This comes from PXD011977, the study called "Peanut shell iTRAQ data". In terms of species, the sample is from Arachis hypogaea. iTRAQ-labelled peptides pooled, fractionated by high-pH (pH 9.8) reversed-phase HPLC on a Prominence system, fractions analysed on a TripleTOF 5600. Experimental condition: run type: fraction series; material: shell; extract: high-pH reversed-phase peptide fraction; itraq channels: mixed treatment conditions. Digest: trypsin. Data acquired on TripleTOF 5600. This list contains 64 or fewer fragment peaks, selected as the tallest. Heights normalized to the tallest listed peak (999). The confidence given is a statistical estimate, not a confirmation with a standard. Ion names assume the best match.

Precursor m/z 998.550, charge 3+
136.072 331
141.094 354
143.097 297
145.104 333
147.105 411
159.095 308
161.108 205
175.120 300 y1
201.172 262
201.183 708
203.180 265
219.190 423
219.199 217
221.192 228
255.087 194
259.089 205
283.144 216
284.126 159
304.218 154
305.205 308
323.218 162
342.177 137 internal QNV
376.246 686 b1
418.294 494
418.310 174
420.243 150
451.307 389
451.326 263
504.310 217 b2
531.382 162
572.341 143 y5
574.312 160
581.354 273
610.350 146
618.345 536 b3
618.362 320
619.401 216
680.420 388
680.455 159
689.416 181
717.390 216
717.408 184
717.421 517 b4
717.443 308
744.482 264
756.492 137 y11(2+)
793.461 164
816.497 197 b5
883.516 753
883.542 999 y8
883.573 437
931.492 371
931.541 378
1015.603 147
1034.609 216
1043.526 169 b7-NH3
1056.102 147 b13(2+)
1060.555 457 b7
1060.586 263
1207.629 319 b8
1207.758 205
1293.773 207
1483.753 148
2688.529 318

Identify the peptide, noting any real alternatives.
[iTRAQ8plex]-AQNVVDEFFQPVK[iTRAQ8plex]PTLGQIVR
Match probability: 0.99

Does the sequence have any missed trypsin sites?
No missed sites.

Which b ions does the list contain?
b1, b2, b3, b4, b5, b7, b8 and b13.

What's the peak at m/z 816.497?
The ion observed at m/z 816.497 is b5. It represents the first 5 residues (AQNVV), charge 1+.